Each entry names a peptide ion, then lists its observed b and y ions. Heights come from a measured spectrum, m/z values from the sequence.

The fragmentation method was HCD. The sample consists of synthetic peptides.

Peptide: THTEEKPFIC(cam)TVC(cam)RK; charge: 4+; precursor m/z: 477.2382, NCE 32
<peaks>
147.113,"84" y1
232.126,"4" y3++
239.114,"71" b2
340.162,"10" b3
394.204,"38" y9+++
412.199,"18" y6++
412.201,"18" b7++
463.245,"53" y3
468.741,"35" y7++
469.204,"13" b4
485.735,"11" b8++
542.276,"42" y8++
542.277,"42" b9++
556.613,"17" y13+++
562.313,"23" y4
590.802,"100" y9++
598.247,"20" b5
602.299,"11" y14+++
654.849,"5" y10++
663.361,"27" y5
719.371,"8" y11++
726.342,"11" b6
823.391,"38" y6
823.394,"38" b7
936.475,"16" y7
1083.544,"6" y8
1083.547,"6" b9
</peaks>

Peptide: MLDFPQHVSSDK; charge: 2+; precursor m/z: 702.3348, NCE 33
<peaks>
147.113,"11" y1
245.132,"41" b2
262.140,"7" y2
336.669,"1" y6++
349.172,"8" y3
360.159,"100" b3
400.698,"1" y7++
435.202,"1" b7++
436.204,"25" y4
449.225,"36" y8++
507.227,"4" b4
522.759,"28" y9++
535.272,"14" y5
571.769,"1" b10++
580.273,"10" y10++
604.280,"1" b5
636.815,"12" y11++
672.331,"31" y6
732.339,"1" b6
800.390,"8" y7
869.397,"4" b7
897.442,"97" y8
968.466,"3" b8
1044.511,"20" y9
1055.498,"2" b9
1142.530,"3" b10
1159.538,"35" y10
1257.557,"2" b11
1272.622,"6" y11
</peaks>

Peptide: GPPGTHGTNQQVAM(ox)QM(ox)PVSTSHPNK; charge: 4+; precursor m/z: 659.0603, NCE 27
<peaks>
131.081,"1" y2++
155.081,"44" b2
252.134,"3" b3
261.156,"2" y2
358.208,"18" y3
385.693,"2" y7++
410.191,"3" b9++
474.220,"13" b10++
483.754,"16" y9++
487.227,"3" y13+++
495.267,"3" y4
520.250,"4" y14+++
538.249,"23" b11++
547.262,"3" b6
582.299,"3" y5
587.784,"14" b12++
605.622,"1" y16+++
621.301,"4" y11++
623.302,"6" b13++
683.347,"7" y6
694.818,"12" y12++
696.326,"2" y19+++
696.820,"6" b14++
705.331,"4" b8
730.337,"49" y13++
742.013,"2" y20+++
759.344,"3" b22+++
760.849,"9" b15++
770.379,"34" y7
779.871,"27" y14++
794.702,"6" y22+++
819.374,"5" b9
827.053,"100" y23+++
834.367,"8" b16++
843.901,"9" y15++
869.448,"3" y8
907.930,"1" y16++
947.433,"5" b10
966.500,"59" y9
1043.986,"1" y19++
1075.492,"5" b11
1113.536,"5" y10
1174.560,"3" b12
1241.594,"2" y11
1459.667,"1" y13
</peaks>

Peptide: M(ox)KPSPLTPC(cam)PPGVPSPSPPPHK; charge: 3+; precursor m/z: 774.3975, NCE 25
<peaks>
147.113,"2" y1
276.138,"9" b2
380.211,"16" y7++
472.253,"34" y9++
478.277,"4" y4
514.749,"4" b9++
563.275,"5" b10++
575.330,"14" y5
640.312,"14" b12++
647.351,"75" y13++
670.359,"6" b6
689.846,"26" b13++
759.415,"16" y7
771.407,"29" b7
775.893,"12" y15++
931.485,"7" y18++
943.500,"100" y9
1023.527,"18" y20++
1028.490,"30" b9
1196.642,"14" y12
1293.695,"10" y13
1378.686,"21" b13
1550.778,"4" y15
</peaks>

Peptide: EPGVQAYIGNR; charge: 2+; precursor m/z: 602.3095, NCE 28
<peaks>
175.119,"5" y1
227.103,"1" b2
284.124,"2" b3
289.162,"3" y2
346.183,"48" y3
347.188,"3" y6++
383.193,"2" b4
411.217,"6" y7++
459.267,"34" y4
511.251,"2" b5
537.788,"15" y10++
582.288,"1" b6
622.331,"57" y5
693.368,"100" y6
745.352,"1" b7
821.426,"94" y7
920.495,"3" y8
977.516,"15" y9
</peaks>

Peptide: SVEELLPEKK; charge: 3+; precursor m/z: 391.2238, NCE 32
<peaks>
147.113,"26" y1
187.108,"21" b2
251.155,"11" y4++
275.208,"48" y2
307.697,"1" y5++
316.150,"11" b3
404.250,"23" y3
445.193,"18" b4
501.303,"100" y4
558.277,"2" b5
614.387,"12" y5
727.471,"6" y6
856.514,"2" y7
</peaks>

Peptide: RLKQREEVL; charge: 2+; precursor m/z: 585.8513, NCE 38
<peaks>
341.727,"26" b5++
406.248,"25" b6++
470.770,"100" b7++
526.346,"31" b4
901.510,"75" y7
1014.594,"85" y8
</peaks>

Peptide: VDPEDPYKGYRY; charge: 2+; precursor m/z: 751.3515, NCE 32
<peaks>
215.103,"4" b2
338.182,"2" y2
425.216,"1" y6++
441.198,"1" b4
473.743,"17" y7++
501.246,"1" y3
531.256,"13" y8++
556.225,"1" b5
558.267,"13" y4
595.777,"4" y9++
644.304,"100" y10++
686.362,"6" y5
701.817,"10" y11++
816.341,"2" b7
849.425,"6" y6
946.478,"55" y7
1061.505,"11" y8
1190.548,"4" y9
1287.600,"5" y10
</peaks>

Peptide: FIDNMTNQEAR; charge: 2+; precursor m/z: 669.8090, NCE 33
<peaks>
175.119,"10" y1
246.156,"15" y2
261.160,"16" b2
375.199,"7" y3
376.187,"8" b3
490.230,"3" b4
503.257,"7" y4
617.300,"21" y5
621.270,"2" b5
718.348,"56" y6
849.388,"21" y7
963.431,"35" y8
964.419,"12" b8
1078.458,"100" y9
1191.542,"4" y10
</peaks>

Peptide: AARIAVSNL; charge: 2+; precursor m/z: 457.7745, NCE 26
<peaks>
132.102,"24" y1
143.081,"2" b2
242.156,"3" b5++
246.145,"21" y2
291.690,"10" b6++
299.183,"6" b3
333.177,"13" y3
335.206,"6" b7++
392.227,"7" b8++
412.267,"6" b4
432.245,"2" y4
483.304,"39" b5
582.372,"100" b6
669.404,"49" b7
772.468,"2" y7
783.447,"83" b8
</peaks>

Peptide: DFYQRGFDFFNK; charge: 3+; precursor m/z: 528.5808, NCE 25
<peaks>
147.113,"1" y1
261.156,"2" y2
263.103,"10" b2
278.150,"1" y4++
335.663,"1" y5++
355.666,"1" b5++
384.177,"1" b6++
408.224,"2" y3
426.166,"1" b3
457.711,"1" b7++
515.225,"1" b8++
515.759,"3" y8++
555.293,"5" y4
579.788,"20" y9++
588.759,"1" b9++
661.320,"100" y10++
670.320,"5" y5
710.326,"1" b5
734.854,"2" y11++
767.347,"4" b6
817.388,"1" y6
874.409,"1" y7
914.416,"1" b7
1029.443,"1" b8
1176.511,"2" b9
</peaks>